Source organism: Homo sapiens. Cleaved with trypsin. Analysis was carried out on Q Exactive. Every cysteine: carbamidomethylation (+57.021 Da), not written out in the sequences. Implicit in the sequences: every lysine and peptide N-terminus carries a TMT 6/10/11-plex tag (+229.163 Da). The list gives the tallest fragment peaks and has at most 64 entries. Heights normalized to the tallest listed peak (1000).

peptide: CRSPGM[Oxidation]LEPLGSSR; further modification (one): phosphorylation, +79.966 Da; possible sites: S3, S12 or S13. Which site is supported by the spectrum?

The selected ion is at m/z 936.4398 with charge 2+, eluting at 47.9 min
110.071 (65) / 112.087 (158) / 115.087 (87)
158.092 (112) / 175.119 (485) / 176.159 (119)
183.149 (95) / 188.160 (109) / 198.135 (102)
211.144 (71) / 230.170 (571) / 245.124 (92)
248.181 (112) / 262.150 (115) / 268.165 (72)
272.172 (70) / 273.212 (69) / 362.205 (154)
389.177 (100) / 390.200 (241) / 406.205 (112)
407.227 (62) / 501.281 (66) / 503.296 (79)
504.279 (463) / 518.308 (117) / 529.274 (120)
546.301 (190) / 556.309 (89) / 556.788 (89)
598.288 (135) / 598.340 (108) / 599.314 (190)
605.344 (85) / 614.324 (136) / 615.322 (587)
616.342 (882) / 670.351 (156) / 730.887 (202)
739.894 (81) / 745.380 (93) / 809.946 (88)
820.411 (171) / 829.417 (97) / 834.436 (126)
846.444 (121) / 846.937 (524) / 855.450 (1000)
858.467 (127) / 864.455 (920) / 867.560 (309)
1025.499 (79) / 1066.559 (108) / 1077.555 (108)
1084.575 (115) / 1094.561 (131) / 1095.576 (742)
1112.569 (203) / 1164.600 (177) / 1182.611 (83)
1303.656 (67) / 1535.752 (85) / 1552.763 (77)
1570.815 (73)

What is seen for y4 at 406.205, y6 at 616.342 and y8 at 858.467 fits S3 and does not fit S12. When tested against y2 at 262.150, y6 at 616.342 and y8 at 858.467, the placement at S3 holds and the placement at S13 does not. The modification is assigned to S3: CRS[Phospho]PGM[Oxidation]LEPLGSSR.

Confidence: 99%
Assignments: 175.119 = y1 | 262.150 = y2 | 406.205 = y4 | 616.342 = y6 | 745.380 = y7 | 858.467 = y8 | 390.200 = b1 | 546.301 = b2 | 158.092 = y1-17 | 245.124 = y2-17 | 389.177 = y4-17 | 501.281 = y5-18 | 599.314 = y6-17 | 1095.576 = y11-64 | 529.274 = b2-17 | 615.322 = b3-98 | 362.205 = a1 | 518.308 = a2 | 268.165 = internal PLG | 112.087 = imm R-17 | 230.170 = intact tag